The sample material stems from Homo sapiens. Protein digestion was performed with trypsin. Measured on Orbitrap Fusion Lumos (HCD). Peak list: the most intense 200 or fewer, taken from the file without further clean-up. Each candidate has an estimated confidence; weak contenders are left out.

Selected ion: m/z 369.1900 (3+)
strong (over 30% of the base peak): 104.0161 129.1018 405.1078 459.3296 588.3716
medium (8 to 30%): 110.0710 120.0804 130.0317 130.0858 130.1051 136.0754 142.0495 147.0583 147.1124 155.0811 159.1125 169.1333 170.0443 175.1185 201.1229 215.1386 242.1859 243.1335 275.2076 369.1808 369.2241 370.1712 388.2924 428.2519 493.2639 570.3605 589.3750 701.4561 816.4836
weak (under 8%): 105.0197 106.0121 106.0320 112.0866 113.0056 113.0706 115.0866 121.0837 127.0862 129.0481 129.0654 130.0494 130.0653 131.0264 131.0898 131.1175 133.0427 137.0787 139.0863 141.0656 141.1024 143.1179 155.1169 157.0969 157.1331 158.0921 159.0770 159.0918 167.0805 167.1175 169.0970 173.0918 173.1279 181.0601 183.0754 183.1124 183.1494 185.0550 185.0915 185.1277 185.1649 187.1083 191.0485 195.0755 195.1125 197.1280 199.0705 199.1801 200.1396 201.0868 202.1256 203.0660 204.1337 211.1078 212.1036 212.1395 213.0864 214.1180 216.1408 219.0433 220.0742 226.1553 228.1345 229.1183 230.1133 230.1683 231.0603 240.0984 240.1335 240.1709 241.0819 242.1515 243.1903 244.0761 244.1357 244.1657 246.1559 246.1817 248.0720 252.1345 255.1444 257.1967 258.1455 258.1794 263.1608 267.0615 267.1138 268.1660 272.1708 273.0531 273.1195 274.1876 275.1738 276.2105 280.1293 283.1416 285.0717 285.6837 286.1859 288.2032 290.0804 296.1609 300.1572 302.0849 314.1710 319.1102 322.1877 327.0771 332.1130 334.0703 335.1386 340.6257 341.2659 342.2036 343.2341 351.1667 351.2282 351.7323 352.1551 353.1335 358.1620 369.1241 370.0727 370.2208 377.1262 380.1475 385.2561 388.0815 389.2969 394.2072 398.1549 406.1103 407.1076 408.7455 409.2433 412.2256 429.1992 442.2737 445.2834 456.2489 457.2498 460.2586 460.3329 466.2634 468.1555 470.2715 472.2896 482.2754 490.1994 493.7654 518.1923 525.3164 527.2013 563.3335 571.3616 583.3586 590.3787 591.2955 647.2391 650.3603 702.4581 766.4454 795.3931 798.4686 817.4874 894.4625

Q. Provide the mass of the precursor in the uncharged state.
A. 1104.548 Da. Working: subtract the proton mass 1.00728 from the m/z, then multiply by 3.

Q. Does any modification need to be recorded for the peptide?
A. Yes, this peptide has propionamide on C1.

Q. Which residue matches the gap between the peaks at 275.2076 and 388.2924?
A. The interval measures 113.0848 and matches leucine or isoleucine (L/I), residue mass 113.0841.

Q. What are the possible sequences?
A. C(+71.04)DDLEALKK
Confidence: 90%
Could also be: nothing close

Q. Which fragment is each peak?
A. y1-H2O = 129.1018; y1-NH3 = 130.0858; y1-NH3+i = 131.0898; a1 = 147.0583; y1 = 147.1124; y4^2 = 230.1683; y2-H2O = 257.1967; y2-NH3 = 258.1794; y2 = 275.2076; y2+i = 276.2105; y5-H2O^2 = 285.6837; y5-H2O^2+i = 286.1859; b2 = 290.0804; internal LEA-H2O = 296.1609; internal LEA = 314.1710; y6^2 = 351.2282; y6^2+i = 351.7323; internal DLE = 358.1620; y3 = 388.2924; y3+i = 389.2969; b3 = 405.1078; b3+i = 406.1103; y7^2 = 408.7455; y7^2+i = 409.2433; internal DLEA = 429.1992; y8-H2O^2 = 457.2498; y4 = 459.3296; y4+i = 460.3329; y8^2 = 466.2634; a4 = 490.1994; b4 = 518.1923; y5-H2O = 570.3605; y5-H2O+i = 571.3616; y5 = 588.3716; y5+i = 589.3750; y5+2i = 590.3787; b5 = 647.2391; y6 = 701.4561; y6+i = 702.4581; y7-H2O = 798.4686; y7 = 816.4836; y7+i = 817.4874